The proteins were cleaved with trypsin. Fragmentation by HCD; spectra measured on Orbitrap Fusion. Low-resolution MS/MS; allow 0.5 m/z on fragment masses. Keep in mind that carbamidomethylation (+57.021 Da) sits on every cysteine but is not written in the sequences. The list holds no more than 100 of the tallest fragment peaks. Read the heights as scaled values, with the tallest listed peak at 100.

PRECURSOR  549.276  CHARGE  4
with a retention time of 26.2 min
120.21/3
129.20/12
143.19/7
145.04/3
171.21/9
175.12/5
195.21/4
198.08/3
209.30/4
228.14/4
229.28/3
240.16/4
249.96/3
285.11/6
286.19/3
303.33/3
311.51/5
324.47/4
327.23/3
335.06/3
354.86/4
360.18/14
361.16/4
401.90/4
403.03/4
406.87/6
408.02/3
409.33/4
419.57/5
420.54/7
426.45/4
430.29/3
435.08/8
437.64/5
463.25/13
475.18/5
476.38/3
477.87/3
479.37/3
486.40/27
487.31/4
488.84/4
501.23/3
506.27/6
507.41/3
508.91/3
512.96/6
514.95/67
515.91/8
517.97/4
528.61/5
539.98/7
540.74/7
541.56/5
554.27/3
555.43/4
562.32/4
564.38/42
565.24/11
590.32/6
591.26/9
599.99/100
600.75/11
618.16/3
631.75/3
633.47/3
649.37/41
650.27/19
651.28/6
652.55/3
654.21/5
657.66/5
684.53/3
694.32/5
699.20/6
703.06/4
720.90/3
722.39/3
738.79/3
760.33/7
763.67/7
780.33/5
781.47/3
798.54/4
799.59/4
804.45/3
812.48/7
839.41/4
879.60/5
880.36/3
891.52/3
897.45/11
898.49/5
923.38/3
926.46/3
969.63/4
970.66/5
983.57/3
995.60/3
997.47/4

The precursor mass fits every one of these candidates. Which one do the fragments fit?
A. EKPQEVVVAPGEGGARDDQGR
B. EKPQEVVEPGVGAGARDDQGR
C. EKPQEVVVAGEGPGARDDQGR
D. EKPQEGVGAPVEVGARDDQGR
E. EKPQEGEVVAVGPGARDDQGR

E, EKPQEGEVVAVGPGARDDQGR. Matched ions (b and y): 10 for A, 11 for B, 12 for C, 15 for D and 21 for E.

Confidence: secure
Peak labels: y1 at 175.12, y3 at 360.18, y3 isotope at 361.16, y4 at 475.18, y9++ at 486.40, y10++ at 514.95, y11++ at 564.38, y5 at 590.32, y12-NH3++ or y12-H2O++ at 591.26, y12++ at 599.99, y13++ at 649.37, b8 at 897.45, b8 isotope at 898.49